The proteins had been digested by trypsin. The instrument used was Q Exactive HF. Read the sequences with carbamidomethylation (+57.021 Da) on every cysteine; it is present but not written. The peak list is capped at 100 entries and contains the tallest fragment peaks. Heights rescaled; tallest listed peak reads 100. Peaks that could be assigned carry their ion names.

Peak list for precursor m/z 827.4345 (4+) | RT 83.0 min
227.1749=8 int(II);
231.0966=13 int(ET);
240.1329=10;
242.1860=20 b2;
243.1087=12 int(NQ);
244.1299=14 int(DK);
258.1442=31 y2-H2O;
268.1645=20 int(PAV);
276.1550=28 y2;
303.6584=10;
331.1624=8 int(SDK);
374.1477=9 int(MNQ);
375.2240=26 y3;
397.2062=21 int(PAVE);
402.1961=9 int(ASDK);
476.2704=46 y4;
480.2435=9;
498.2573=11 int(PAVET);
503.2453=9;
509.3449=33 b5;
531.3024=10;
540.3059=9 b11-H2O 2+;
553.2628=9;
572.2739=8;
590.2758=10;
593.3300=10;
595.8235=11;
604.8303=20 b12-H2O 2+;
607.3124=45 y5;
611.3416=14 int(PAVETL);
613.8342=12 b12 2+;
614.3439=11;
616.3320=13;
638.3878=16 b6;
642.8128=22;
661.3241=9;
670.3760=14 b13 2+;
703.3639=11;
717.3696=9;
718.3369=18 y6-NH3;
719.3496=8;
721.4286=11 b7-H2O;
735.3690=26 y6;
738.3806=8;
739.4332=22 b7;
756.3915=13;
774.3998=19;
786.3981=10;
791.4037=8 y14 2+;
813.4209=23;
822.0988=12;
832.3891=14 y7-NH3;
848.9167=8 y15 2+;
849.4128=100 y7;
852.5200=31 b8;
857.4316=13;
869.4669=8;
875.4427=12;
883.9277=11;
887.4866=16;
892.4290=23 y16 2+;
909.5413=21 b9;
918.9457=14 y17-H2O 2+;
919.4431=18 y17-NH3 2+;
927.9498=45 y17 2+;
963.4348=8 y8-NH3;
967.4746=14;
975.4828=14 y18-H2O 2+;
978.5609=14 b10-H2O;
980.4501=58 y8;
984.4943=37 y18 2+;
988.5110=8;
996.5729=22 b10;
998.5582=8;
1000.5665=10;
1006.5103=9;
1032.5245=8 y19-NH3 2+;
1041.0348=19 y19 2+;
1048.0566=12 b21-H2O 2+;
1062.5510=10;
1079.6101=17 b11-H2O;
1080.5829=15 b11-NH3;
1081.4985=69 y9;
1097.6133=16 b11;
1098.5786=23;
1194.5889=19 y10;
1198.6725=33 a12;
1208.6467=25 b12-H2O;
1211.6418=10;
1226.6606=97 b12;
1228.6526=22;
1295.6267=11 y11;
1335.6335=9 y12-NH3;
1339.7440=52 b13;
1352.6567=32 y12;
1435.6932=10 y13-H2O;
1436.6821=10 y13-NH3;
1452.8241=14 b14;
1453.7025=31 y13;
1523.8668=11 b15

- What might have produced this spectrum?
  KLPAVETLGSTEIIASDKTGTLTMNQMTVEK (very high, 99%)

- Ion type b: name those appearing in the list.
  b2, b5, b6, b7, b8, b9, b10, b11, b12, b13, b14 and b15.

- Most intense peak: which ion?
  m/z 849.4128 is assigned as y7, that is, the last 7 residues (NQMTVEK), charge 1+.

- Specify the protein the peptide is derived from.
  P-type Ca(2+) transporter (IGS65_004415, A0AAX1K4V7), residues 320 to 350.